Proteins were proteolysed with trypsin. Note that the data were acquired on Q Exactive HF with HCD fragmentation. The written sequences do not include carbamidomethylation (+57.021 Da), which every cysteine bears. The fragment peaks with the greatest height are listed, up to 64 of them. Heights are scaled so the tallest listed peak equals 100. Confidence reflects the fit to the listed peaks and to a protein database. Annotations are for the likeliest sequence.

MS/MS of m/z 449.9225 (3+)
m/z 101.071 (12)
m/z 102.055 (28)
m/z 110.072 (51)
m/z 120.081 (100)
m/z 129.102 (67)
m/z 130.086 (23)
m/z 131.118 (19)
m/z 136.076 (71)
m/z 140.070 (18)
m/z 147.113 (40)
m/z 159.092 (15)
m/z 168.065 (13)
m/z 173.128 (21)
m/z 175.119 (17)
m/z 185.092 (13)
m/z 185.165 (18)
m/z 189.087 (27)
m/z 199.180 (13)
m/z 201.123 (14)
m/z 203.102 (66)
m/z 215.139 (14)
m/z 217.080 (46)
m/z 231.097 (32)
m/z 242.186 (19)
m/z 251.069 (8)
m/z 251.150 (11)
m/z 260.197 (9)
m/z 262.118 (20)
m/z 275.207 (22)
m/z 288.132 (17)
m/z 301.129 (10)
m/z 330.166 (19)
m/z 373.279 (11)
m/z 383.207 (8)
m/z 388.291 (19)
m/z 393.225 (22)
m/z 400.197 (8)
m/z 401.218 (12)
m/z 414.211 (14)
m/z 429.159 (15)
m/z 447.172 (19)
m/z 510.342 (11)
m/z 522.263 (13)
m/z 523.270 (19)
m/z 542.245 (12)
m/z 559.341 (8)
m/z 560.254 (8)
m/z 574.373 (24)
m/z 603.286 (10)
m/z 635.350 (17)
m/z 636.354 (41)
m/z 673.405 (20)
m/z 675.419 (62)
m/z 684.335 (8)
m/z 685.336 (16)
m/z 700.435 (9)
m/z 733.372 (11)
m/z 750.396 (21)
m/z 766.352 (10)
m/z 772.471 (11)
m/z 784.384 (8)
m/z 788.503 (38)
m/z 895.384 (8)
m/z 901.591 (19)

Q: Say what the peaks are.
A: 129.102 -> y1-H2O, 203.102 -> a2, 675.419 -> y5, 147.113 -> y1, 788.503 -> y6, 231.097 -> b2, 102.055 -> imm. E, 574.373 -> y4, 130.086 -> y1-NH3, 275.207 -> y2, 330.166 -> int. SEI, 901.591 -> y7, 388.291 -> y3, 447.172 -> b4, 429.159 -> b4-H2O, 159.092 -> imm. W, 542.245 -> b5-H2O, 401.218 -> int. ITW, 559.341 -> y9++, 560.254 -> b5, 383.207 -> int. ITW-H2O

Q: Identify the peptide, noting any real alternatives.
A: TESEIITWLKK
Conf.: 99%
Likely also present: LQGPHTVYEVYHLLK/4 at m/z 450.00, with 260.197 -> y2, 373.279 -> y3, 510.342 -> y4, 673.405 -> y5, 772.471 -> y6